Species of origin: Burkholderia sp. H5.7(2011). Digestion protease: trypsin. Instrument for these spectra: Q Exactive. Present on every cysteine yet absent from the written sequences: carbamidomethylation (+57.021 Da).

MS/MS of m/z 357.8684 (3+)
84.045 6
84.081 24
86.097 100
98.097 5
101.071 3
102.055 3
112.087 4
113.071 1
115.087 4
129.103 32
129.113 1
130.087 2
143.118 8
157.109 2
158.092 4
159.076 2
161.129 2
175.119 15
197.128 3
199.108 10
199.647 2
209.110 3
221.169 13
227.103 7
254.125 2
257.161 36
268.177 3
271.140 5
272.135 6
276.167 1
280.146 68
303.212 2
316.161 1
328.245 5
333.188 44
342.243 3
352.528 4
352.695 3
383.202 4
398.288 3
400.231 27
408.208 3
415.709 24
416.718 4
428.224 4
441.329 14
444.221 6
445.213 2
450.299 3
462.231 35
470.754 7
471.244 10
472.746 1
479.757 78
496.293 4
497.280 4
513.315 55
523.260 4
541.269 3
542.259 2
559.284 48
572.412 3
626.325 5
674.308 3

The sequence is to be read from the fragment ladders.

The precursor ion (m/z 357.8684, charge 3+) has a neutral mass of 1070.583 Da.

Stepping through the y ions from the C-terminus, beginning from water plus a proton (19.018):
y1 175.119: +156.101 = R
y2 276.167: +101.048 = T
y3 333.188: +57.021 = G
y4 462.231: +129.043 = E
y5 559.284: +97.053 = P
y6 674.308: +115.024 = D
MH+ - last y ion: 397.28 = a gap, not read here

With a proton (1.007) as the starting point, the b ladder from the N-terminus reads:
b? 398.288: +397.281 = a gap, not read here
b? 513.315: +115.027 = D

Result: {397.281}DPEGTR, incomplete where a mass is shown.

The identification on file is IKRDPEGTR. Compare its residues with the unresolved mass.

397.281 = IKR (calculated 397.280)
Its calculated mass is 1070.583 Da, and the precursor gives 1070.583.

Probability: 0.99
Peak identities:
mz,ion
175.12,y1
276.17,y2
333.19,y3
462.23,y4
559.28,y5
280.15,y5^2
674.31,y6
415.71,y7^2
479.76,y8^2
398.29,b3
199.65,b3^2
513.32,b4
257.16,b4^2
157.11,y1-H2O
158.09,y1-NH3
316.16,y3-NH3
444.22,y4-H2O
541.27,y5-H2O
542.26,y5-NH3
271.14,y5-H2O^2
470.75,y8-H2O^2
471.24,y8-NH3^2
496.29,b4-NH3
159.08,int(GT)
199.11,int(PE-CO)
227.10,int(PE)
272.14,int(RD)
400.23,int(KRD)
497.28,int(KRDP)
84.05,imm(E-H2O)
84.08,imm(K-NH3)
86.10,imm(L/I)
102.06,imm(E)
112.09,imm(R-NH3)
129.11,imm(R)